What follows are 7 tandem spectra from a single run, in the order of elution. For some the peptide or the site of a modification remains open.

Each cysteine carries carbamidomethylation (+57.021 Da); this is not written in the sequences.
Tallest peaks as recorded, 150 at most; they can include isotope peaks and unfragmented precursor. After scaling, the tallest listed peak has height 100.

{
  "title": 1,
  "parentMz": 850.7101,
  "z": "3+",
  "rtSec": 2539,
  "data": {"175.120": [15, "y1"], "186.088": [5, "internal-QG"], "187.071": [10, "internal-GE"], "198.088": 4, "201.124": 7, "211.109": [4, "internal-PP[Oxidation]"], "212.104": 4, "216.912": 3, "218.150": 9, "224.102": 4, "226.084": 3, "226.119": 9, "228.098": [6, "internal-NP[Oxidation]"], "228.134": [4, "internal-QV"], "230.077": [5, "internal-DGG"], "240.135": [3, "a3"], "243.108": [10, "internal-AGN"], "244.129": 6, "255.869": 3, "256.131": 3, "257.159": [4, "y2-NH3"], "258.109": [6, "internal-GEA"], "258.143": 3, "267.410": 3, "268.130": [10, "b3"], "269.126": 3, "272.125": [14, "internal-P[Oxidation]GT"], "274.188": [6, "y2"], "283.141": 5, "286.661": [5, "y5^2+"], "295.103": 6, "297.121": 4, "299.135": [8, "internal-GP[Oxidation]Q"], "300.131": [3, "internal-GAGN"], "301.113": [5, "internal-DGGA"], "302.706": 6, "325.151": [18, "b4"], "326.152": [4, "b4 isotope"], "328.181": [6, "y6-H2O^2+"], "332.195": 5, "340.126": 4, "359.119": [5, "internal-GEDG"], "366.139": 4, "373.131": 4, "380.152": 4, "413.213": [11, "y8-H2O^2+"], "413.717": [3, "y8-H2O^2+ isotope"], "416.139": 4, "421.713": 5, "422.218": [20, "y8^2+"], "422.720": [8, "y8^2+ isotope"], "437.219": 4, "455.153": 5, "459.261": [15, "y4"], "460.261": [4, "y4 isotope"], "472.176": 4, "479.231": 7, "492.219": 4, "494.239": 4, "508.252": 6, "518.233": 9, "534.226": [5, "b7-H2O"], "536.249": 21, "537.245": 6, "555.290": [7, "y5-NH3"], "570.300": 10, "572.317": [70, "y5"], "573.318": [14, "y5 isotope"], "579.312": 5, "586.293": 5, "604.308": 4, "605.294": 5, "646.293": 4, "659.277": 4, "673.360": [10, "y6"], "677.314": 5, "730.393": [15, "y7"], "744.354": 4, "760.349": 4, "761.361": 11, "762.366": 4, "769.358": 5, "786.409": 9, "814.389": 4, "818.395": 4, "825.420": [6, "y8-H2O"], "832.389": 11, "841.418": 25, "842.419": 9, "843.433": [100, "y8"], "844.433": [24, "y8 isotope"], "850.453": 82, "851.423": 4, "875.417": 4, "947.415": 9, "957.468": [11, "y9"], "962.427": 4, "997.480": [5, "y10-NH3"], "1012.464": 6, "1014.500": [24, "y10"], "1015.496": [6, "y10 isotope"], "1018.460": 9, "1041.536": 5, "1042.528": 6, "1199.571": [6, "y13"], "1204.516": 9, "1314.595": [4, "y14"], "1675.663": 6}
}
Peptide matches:
1. GPP[Oxidation]GP[Oxidation]GGP[Oxidation]QGEAGEDGGAGNP[Oxidation]GTP[Oxidation]GQVR | 0.35

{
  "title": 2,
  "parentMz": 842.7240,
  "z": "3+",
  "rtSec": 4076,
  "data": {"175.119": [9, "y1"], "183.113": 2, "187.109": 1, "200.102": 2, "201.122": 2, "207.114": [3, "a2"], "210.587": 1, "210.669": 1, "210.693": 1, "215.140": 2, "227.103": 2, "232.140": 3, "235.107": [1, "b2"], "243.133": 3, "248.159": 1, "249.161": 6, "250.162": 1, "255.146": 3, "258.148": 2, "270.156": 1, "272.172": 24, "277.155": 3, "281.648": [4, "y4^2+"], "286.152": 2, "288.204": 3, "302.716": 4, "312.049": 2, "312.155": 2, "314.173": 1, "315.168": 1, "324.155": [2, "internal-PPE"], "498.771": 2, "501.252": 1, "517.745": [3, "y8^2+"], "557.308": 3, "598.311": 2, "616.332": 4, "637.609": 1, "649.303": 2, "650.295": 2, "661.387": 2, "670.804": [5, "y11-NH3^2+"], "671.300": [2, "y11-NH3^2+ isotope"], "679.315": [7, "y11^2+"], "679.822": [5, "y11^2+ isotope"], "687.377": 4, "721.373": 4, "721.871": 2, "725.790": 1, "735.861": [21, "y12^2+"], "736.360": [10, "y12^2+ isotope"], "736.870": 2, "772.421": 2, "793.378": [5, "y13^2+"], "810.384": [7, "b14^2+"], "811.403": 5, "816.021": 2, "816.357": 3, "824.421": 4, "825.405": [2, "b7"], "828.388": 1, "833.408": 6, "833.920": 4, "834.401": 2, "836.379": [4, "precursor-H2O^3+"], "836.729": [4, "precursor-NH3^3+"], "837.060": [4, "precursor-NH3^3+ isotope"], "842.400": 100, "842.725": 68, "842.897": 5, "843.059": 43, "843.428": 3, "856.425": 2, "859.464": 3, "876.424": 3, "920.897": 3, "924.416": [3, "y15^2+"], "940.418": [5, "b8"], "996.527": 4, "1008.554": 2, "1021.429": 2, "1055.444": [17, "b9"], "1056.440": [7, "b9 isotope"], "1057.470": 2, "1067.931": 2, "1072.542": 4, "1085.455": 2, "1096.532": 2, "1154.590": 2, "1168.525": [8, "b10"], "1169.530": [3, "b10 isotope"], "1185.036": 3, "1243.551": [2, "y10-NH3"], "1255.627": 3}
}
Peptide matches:
1. AYTGREFDDLPPEQQSEACRR via the M+1 peak | 0.99
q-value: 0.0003

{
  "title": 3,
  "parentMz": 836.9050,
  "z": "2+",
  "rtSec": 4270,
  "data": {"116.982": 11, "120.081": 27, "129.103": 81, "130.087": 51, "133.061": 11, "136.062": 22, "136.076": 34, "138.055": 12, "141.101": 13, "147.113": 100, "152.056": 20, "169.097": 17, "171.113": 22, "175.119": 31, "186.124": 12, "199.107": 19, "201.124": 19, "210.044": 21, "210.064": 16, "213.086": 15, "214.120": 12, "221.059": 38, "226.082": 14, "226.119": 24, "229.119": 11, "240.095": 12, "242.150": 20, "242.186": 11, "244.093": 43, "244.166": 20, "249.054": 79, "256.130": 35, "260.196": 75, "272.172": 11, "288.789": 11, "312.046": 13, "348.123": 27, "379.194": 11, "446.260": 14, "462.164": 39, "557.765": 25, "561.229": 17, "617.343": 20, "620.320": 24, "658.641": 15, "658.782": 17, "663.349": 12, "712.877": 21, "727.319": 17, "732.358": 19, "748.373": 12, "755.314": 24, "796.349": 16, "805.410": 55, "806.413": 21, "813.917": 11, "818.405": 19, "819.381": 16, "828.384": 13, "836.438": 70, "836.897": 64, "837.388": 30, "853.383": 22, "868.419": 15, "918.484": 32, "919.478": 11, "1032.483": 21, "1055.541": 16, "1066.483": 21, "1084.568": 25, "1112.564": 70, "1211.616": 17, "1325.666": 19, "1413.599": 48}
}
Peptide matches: unassigned

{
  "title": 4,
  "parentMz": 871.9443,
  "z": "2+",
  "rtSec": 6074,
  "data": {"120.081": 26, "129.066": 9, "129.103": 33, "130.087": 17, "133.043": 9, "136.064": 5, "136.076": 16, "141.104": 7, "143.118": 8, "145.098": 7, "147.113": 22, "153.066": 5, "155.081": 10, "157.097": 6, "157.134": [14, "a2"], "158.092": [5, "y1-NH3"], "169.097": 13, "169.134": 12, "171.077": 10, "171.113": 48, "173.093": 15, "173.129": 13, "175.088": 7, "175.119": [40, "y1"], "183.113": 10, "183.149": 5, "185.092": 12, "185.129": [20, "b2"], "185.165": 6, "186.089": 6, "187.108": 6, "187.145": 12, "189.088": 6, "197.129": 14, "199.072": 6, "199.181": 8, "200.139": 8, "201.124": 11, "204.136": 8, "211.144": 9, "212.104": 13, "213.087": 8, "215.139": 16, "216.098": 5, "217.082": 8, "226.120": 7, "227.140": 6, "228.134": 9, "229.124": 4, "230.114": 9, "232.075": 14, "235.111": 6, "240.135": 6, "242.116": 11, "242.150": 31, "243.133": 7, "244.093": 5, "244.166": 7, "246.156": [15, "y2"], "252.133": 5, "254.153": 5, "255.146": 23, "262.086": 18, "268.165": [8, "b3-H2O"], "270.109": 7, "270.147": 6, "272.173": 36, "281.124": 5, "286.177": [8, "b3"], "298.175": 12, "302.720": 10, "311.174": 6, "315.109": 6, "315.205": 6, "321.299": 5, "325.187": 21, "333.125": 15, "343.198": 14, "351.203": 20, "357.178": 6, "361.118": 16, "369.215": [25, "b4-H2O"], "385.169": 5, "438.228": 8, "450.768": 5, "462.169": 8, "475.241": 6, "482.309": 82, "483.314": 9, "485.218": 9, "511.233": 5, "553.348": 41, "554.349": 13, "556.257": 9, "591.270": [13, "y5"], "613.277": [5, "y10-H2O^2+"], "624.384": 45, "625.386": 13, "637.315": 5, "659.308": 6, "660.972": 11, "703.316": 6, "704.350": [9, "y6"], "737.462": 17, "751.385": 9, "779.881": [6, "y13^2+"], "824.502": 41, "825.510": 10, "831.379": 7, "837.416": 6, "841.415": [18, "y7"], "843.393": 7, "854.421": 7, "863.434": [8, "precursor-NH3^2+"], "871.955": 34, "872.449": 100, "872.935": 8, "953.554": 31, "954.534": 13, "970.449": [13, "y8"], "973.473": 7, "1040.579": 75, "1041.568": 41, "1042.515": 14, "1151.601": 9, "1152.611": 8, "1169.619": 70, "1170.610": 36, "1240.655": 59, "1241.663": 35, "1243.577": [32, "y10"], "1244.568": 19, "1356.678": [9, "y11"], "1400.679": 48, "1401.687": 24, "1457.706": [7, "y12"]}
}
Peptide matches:
1. ALTTIW[Oxidation]AEHLSEEAR | 0.40

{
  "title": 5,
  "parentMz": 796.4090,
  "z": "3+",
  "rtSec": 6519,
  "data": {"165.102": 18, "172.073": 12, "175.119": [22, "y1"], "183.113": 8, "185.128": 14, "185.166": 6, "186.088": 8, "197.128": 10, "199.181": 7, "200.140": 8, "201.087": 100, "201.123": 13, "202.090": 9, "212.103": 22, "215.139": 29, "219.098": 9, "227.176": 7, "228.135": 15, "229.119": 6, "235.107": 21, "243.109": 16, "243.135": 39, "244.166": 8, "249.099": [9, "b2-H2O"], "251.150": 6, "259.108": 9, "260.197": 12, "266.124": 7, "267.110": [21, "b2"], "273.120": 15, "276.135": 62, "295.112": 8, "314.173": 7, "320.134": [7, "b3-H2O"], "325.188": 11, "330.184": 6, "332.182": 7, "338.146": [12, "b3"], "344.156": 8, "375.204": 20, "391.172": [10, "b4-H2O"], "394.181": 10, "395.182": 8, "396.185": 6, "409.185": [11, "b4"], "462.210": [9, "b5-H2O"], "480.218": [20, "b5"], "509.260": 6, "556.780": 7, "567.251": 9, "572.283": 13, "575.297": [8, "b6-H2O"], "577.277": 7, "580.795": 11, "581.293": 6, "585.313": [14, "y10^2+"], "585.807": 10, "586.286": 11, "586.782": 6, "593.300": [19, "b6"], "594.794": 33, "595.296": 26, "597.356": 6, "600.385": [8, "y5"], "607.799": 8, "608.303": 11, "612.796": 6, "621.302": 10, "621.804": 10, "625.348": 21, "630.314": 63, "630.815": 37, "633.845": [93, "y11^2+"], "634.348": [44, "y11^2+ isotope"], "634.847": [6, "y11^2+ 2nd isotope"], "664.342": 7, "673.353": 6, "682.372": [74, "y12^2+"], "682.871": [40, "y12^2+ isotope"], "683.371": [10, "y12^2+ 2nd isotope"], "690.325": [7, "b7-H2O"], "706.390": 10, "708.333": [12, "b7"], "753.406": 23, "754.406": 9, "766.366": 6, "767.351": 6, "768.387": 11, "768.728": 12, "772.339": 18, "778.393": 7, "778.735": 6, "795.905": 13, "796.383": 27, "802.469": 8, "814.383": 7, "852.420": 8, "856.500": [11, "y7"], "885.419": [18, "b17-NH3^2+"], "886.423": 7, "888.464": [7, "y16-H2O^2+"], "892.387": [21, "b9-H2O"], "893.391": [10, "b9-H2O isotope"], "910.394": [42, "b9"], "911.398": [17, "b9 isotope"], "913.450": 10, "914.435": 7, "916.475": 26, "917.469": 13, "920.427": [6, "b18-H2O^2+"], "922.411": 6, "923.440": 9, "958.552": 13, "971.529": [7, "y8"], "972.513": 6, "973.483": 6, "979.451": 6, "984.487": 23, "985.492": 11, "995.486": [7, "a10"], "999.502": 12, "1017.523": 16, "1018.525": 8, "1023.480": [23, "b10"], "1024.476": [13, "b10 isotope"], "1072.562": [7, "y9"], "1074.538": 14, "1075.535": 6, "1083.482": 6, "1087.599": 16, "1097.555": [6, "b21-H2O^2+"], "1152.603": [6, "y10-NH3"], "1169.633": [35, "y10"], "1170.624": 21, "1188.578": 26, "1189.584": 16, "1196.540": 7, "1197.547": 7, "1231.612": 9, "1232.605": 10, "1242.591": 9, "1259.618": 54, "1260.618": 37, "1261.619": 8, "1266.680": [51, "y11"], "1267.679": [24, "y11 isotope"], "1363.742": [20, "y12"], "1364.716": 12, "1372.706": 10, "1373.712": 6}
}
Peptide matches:
1. EHAAALDSDLPPPTDQQAQLLR via the M+1 peak | 0.99
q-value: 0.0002

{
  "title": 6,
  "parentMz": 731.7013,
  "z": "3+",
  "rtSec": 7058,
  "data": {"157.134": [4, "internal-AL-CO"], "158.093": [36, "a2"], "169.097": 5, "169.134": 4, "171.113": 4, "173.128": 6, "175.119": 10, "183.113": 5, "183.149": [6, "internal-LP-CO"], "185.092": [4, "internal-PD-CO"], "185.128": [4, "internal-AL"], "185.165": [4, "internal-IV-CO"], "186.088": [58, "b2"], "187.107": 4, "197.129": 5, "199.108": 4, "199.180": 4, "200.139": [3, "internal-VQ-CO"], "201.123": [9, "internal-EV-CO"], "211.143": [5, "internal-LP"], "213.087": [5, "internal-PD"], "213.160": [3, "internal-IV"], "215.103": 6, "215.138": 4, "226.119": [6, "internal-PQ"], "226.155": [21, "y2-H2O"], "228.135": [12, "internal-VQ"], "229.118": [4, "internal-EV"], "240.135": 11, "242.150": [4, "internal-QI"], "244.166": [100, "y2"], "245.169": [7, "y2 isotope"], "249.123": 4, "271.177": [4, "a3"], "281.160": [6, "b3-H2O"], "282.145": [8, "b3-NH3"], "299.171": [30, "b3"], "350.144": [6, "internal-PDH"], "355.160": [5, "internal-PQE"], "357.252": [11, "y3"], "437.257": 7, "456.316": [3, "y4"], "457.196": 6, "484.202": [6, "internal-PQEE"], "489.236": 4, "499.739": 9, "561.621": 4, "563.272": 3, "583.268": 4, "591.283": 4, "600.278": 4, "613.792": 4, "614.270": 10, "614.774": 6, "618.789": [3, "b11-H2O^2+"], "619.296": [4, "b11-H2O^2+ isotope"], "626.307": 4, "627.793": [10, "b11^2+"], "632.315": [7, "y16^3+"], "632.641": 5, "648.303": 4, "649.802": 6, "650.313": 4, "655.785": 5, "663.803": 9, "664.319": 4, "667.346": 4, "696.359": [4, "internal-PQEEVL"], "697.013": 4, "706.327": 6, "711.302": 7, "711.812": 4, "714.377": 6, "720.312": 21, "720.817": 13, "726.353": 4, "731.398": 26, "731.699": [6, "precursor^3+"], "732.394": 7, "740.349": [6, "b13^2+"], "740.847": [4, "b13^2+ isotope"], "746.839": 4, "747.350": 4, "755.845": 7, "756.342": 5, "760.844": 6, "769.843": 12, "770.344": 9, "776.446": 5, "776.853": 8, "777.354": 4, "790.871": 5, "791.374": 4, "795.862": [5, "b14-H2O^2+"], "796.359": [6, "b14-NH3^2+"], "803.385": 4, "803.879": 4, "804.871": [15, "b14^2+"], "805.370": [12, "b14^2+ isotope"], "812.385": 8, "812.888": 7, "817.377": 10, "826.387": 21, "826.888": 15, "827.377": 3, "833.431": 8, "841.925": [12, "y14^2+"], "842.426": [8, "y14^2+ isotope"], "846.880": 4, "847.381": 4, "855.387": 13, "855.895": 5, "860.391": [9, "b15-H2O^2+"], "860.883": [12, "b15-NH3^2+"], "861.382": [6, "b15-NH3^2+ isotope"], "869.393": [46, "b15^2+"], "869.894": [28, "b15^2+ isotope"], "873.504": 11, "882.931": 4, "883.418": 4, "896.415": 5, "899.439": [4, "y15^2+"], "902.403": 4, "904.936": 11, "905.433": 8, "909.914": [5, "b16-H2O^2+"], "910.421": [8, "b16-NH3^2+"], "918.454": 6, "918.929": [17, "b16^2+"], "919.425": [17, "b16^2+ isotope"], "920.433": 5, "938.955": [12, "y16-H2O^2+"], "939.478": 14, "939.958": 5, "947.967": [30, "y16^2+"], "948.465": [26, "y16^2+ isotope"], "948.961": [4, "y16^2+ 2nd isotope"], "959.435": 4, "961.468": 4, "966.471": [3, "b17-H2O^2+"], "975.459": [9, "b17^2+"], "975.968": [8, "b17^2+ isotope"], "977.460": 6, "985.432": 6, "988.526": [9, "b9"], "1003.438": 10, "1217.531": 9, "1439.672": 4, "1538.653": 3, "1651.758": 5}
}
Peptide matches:
1. NALPDHVQIVEPQEEVLPK with a calcium ion in place of two protons (+37.947 Da); the site is not settled | 0.90

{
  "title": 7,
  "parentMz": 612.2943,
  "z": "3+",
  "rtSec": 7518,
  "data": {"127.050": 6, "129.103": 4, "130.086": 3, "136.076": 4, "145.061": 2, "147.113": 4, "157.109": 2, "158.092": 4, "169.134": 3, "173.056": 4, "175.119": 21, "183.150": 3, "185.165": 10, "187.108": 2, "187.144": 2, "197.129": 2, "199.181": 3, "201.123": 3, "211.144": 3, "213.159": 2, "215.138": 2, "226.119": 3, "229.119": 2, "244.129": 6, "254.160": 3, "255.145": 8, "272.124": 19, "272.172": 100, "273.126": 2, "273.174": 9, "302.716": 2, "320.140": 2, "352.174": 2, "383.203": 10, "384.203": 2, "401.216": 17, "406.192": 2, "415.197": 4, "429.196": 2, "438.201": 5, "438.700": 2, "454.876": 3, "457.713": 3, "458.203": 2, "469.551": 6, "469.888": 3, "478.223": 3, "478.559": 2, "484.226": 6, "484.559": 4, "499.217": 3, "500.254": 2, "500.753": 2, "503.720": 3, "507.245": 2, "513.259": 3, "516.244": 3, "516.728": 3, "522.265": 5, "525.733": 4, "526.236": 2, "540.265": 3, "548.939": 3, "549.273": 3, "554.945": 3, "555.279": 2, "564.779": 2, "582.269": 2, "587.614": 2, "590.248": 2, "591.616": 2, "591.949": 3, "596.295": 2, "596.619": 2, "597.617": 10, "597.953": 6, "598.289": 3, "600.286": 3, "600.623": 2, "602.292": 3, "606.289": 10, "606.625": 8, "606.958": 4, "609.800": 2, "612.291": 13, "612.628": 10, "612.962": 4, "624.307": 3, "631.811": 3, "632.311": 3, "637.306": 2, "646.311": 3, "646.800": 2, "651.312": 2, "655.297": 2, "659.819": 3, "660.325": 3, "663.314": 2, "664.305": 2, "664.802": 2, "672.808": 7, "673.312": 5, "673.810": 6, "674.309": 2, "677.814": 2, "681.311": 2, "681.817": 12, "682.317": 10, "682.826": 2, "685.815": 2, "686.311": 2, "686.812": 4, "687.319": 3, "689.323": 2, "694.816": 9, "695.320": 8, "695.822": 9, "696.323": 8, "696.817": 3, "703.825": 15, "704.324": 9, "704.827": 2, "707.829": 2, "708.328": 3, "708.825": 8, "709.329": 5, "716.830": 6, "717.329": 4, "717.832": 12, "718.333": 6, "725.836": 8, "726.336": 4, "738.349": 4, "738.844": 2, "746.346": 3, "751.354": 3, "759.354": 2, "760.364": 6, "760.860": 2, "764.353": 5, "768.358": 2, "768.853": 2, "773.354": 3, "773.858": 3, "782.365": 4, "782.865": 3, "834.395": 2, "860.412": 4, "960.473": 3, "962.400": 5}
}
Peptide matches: not identified

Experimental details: Species listed for the study: Caenorhabditis elegans and Homo sapiens. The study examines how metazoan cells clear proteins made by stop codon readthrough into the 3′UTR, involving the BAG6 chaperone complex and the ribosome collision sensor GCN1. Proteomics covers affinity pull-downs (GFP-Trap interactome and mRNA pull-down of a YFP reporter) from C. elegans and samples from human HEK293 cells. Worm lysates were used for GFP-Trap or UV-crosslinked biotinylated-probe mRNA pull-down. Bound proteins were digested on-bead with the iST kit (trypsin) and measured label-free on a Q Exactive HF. Digestion protease: trypsin. Which instrument and fragmentation? Q Exactive HF and HCD.